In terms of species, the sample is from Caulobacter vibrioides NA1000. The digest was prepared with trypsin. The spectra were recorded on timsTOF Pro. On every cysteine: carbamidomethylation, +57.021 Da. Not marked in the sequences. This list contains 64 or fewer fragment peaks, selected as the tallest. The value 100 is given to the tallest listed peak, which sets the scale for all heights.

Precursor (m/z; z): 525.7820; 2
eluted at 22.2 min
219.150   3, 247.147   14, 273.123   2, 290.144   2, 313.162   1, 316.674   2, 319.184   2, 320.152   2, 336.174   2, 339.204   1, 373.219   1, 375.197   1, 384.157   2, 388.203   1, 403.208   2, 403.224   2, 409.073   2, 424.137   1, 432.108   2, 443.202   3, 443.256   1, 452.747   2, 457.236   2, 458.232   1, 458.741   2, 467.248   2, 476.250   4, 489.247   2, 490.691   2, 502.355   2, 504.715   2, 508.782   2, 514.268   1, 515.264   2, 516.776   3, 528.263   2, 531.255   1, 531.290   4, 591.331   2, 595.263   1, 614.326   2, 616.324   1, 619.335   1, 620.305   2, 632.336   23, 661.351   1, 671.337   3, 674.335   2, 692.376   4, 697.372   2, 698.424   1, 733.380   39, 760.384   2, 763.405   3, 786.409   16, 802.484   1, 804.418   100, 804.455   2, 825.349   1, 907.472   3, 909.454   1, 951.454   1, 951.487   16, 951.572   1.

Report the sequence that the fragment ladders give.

Precursor m/z 525.7820 at 2+ works out to 1049.549 Da neutral mass.

y series, read from the C-terminus, starting from water plus a proton (19.018):
y2 290.144: +271.126 = a gap that may be D + R (this step gives no order)
y3 403.224: +113.080 = L/I
y4 531.290: +128.066 = Q
y5 632.336: +101.046 = T
y6 733.380: +101.044 = T
y7 804.418: +71.038 = A
y8 951.487: +147.069 = F
From the end of the y ladder to the whole peptide (MH+): 99.07 = V

What the steps support is VFATTQL(271.126 Da); they leave the rest open. Any L could be I.

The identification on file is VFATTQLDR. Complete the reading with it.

271.126 = DR (calculated 271.128)
Peptide mass: 1049.551 Da (calculated).

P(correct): 99%
Ions assigned:
219.150: a2
247.147: b2
273.123: y2-NH3
290.144: y2
316.674: y5++
403.224: y3
467.248: y8-H2O++
476.250: y8++
514.268: y4-NH3
516.776: precursor-H2O++
531.290: y4
614.326: y5-H2O
632.336: y5
733.380: y6
786.409: y7-H2O
804.418: y7
951.487: y8